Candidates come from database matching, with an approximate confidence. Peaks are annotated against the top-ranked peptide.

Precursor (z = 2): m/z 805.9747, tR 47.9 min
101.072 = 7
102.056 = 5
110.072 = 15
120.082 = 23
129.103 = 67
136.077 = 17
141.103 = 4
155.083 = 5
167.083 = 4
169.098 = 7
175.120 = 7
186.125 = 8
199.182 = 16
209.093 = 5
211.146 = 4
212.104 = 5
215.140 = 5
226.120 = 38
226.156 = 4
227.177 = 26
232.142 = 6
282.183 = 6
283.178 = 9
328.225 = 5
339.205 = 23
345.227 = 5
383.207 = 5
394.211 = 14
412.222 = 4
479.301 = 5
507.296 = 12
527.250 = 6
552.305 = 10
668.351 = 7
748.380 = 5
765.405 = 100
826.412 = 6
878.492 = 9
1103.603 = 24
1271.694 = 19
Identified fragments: 175.120 -> y1 +R, 668.351 -> y6, 765.405 -> y7 +P, 383.207 -> y7²⁺, 878.492 -> y8 +I, 1103.603 -> y10 +PQ, 552.305 -> y10²⁺, 1271.694 -> y12 +PA, 227.177 -> b2 +LI, 748.380 -> y7-NH3, 199.182 -> a2, 141.103 -> int PA-CO, 169.098 -> int PA, 211.146 -> int LP, 212.104 -> int PN, 226.120 -> int PQ, 282.183 -> int LPA, 339.205 -> int PQI, 394.211 -> int PAPQ, 507.296 -> int PAPQI, 101.072 -> immonium Q
Top candidate: LILPAPQIPPPNNAR
Probability correct: 0.99
Calculated monoisotopic mass: 1609.9304 Da; Precursor mass error: +2.8 ppm; Matched intensity: 63%; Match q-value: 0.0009; Source protein: AT-rich interactive domain-containing protein 2 (ARID2, Q68CP9); Precursor neutral mass: 1609.935 Da

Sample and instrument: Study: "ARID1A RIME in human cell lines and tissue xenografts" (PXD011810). The biological source of the sample is Homo sapiens. Sample details: treatment: BRG1 immunoprecipitation; extract: chromatin-bound proteins (RIME); method: Q Exactive HF, data-dependent MS2, label-free. Cleavage enzyme: trypsin. The technique used to fragment the peptides was HCD.